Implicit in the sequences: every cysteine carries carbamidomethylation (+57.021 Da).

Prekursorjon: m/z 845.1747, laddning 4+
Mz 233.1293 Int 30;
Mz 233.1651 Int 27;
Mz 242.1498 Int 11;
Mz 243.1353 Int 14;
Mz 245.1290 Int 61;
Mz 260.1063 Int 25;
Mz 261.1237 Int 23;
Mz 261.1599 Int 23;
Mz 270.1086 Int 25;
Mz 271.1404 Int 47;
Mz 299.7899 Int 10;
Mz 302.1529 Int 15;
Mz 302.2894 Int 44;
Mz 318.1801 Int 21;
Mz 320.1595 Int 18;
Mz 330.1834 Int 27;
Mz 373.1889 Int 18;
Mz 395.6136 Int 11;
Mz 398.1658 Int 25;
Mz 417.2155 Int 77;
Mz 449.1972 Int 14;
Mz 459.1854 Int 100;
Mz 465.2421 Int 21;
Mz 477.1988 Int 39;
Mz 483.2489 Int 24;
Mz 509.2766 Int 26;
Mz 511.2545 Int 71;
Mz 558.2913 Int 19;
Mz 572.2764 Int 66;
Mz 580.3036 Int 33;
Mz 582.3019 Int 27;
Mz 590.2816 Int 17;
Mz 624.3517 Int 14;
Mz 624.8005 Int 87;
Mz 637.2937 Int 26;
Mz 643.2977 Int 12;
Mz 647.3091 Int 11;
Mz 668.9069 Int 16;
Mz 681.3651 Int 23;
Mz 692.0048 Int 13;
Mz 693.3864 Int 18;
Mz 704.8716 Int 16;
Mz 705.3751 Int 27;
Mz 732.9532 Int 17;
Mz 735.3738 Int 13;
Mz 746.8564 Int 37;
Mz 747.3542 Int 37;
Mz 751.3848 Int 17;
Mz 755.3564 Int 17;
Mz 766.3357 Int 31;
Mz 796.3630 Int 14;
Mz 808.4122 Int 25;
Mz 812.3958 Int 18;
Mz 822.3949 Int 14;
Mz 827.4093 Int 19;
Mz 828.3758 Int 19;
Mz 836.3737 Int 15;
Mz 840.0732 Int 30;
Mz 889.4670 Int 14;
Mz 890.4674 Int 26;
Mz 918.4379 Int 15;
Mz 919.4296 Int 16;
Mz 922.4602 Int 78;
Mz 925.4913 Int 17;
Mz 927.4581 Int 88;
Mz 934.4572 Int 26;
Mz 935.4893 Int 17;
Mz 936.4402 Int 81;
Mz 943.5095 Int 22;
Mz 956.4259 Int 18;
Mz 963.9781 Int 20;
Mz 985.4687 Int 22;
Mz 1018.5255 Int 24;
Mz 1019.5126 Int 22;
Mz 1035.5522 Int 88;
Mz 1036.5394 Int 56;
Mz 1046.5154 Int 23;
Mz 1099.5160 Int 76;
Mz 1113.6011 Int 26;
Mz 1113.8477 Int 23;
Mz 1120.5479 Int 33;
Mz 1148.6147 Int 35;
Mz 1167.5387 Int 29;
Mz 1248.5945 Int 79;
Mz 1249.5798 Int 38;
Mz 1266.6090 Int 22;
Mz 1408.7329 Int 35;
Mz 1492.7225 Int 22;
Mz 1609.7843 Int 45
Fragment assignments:
y5: 509.2766
y6 +A: 580.3036
y7 +L: 693.3864
y8 +D: 808.4122
y9 +N: 922.4602
y10 +I: 1035.5522
y11 +I: 1148.6147
y13 +PY: 1408.7329
y13++: 704.8716
y30++++: 827.4093
b3 +AAQ: 271.1404
b6 +MGI: 572.2764
b18++: 985.4687
y10-NH3: 1018.5255
y29-NH3++: 1609.7843
b14-H2O++: 755.3564
b15-NH3++: 812.3958
internal LAG: 242.1498
internal MGI: 302.1529
y13++ isotope: 705.3751
Leading candidate: AAQMGILAMM[+15.9949]VHEQLSNQPYIINDLAGAAYK [tentative] or AAQMGILAM[+15.9949]MVHEQLSNQPYIINDLAGAAYK [tentative]
Source protein: Light harvesting complex protein (LHCP6, D7FNP8); Organism: Ectocarpus siliculosus; Neutral mass: 3376.670 Da

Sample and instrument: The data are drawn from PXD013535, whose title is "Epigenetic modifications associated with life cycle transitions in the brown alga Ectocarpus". Taxonomy: Ectocarpus siliculosus. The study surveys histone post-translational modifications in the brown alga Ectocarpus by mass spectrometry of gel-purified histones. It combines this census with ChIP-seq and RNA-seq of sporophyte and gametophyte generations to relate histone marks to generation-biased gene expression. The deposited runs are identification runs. Conditions of this sample: strain: Ec32; material: histones from isolated nuclei; extract: acid-extracted histones, SDS-PAGE gel band, protease digest. The proteins underwent trypsin digestion. Acquisition: HCD on Q Exactive HF-X.